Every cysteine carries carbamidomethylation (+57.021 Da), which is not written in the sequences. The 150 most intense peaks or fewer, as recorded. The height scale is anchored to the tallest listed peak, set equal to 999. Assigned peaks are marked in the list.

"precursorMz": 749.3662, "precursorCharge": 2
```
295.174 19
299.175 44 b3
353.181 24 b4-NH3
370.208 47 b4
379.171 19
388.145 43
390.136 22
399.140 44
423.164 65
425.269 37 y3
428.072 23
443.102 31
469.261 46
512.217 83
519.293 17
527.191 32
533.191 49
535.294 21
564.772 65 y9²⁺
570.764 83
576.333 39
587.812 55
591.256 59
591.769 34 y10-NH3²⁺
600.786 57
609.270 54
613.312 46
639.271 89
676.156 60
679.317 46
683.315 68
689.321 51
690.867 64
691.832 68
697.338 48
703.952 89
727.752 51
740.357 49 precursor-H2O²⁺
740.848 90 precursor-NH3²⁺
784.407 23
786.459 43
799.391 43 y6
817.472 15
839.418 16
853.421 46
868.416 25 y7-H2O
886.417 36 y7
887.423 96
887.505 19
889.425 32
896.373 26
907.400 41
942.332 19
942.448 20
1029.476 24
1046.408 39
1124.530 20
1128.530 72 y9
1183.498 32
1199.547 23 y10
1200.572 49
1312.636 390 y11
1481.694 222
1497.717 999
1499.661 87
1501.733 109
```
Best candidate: NALANQSDCVLHR (prob. 0.99)
Modifications: only the fixed ones
Molecular formula: C60H100N22O21S
Error: +1.6 ppm
Intensity explained: 22%
Cleavages seen: 6 of 12
Observed mass: 1496.718 Da
Residues the ladder does not order: N1-A2, N5-Q6, D8-V10, L11-R13

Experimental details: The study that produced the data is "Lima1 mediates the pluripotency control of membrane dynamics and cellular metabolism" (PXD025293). The specimen is from Mus musculus. Sample details: treatment: proximity-dependent biotinylation of Lima1 interactors; extract: anti-biotin antibody enrichment of biotinylated peptides. Proteins were proteolysed with trypsin. Spectrometer: timsTOF Pro. Processing: isotope clusters collapsed and converted to charge 1; other peaks left as measured.